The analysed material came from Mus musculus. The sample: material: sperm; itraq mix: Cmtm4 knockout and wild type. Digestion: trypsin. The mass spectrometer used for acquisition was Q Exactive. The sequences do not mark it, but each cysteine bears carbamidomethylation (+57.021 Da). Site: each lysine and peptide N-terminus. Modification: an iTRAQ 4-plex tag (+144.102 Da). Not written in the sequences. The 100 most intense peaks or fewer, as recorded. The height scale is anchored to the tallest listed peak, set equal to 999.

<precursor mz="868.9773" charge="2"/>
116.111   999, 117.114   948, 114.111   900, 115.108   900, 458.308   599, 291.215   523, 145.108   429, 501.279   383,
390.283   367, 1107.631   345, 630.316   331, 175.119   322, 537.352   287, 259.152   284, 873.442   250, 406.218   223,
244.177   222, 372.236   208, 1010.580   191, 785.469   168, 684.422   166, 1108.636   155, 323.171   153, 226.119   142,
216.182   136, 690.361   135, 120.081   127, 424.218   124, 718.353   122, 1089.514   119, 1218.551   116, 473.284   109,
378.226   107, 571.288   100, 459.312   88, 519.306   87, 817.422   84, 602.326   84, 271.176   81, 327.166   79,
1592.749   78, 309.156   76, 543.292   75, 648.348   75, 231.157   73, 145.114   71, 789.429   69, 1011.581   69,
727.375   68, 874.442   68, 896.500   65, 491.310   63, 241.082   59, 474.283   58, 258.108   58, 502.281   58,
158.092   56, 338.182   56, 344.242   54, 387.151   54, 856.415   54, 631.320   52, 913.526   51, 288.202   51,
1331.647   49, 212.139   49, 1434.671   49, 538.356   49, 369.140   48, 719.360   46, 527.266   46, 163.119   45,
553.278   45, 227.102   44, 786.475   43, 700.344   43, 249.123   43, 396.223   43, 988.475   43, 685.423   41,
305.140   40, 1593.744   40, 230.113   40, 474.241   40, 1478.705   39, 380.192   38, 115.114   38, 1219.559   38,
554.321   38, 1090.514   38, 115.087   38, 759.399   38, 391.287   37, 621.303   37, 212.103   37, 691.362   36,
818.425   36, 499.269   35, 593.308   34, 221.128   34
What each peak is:
m/z 291.215: y1 +K
m/z 390.283: y2 +V
m/z 537.352: y3 +F
m/z 684.422: y4 +F
m/z 785.469: y5 +T
m/z 913.526: y6 +Q
m/z 1010.580: y7 +P
m/z 1107.631: y8 +P
m/z 554.321: y8++
m/z 244.177: b1 +V
m/z 372.236: b2 +Q
m/z 501.279: b3 +E
m/z 630.316: b4 +E
m/z 727.375: b5 +P
m/z 896.500: y6-NH3
m/z 216.182: a1
m/z 344.242: a2
m/z 473.284: a3
m/z 602.326: a4
m/z 309.156: int. PQT-H2O
m/z 323.171: int. PPQ
m/z 327.166: int. PQT
m/z 369.140: int. QEE-H2O
m/z 387.151: int. QEE
m/z 424.218: int. PPQT
m/z 571.288: int. PPQTF
m/z 621.303: int. PQTFF
m/z 718.353: int. PPQTFF
m/z 120.081: F immonium
m/z 145.108: whole tag
m/z 114.111: reporter ion
m/z 115.108: reporter ion
m/z 115.114: reporter ion
m/z 116.111: reporter ion
m/z 117.114: reporter ion
m/z 391.287: y2 isotope
m/z 474.283: a3 isotope
m/z 502.281: b3 isotope
m/z 538.356: y3 isotope
m/z 631.320: b4 isotope
m/z 685.423: y4 isotope
m/z 719.360: int. PPQTFF isotope
m/z 786.475: y5 isotope
m/z 1011.581: y7 isotope
m/z 1108.636: y8 isotope
ID: VQEEPPQTFFVK
Assignment confidence: 0.99
Next best: none
Modifications: only the fixed ones | Calculated mass: 1735.9389 Da | Explained intensity: 67% | Bond coverage: 11 of 11 | Organism: Mus musculus